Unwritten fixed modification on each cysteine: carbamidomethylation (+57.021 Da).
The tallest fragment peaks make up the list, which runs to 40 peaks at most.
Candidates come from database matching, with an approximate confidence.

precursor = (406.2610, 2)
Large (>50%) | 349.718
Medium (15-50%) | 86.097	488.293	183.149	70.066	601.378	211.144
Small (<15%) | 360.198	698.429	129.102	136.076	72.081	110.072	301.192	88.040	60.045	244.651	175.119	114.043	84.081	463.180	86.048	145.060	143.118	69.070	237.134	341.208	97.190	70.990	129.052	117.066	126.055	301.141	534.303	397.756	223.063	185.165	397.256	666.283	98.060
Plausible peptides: {"IPIKANR": "secure"}
Mods: none
Elemental formula: C36H66N12O9
Intensity explained: 82%
Bond coverage: 5 of 6
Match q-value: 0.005
Protein's organism: Loxodonta africana
Precursor neutral mass: 810.507 Da
Cleavage: one end was not made by the enzyme
Peak labels:
349.718 y6 2+
86.097 L/I immonium
488.293 y4
183.149 a2
70.066 P immonium
601.378 y5
211.144 b2
360.198 y3
698.429 y6
301.192 y5 2+
244.651 y4 2+
175.119 y1
84.081 K-NH3 immonium
341.208 y6-NH3 2+
397.256 parent-H2O 2+

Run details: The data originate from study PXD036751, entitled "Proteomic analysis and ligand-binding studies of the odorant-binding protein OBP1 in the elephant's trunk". The biological material was derived from Loxodonta africana. The peptides come from proteins digested with trypsin. Spectra from Q Exactive Plus, fragmentation method HCD.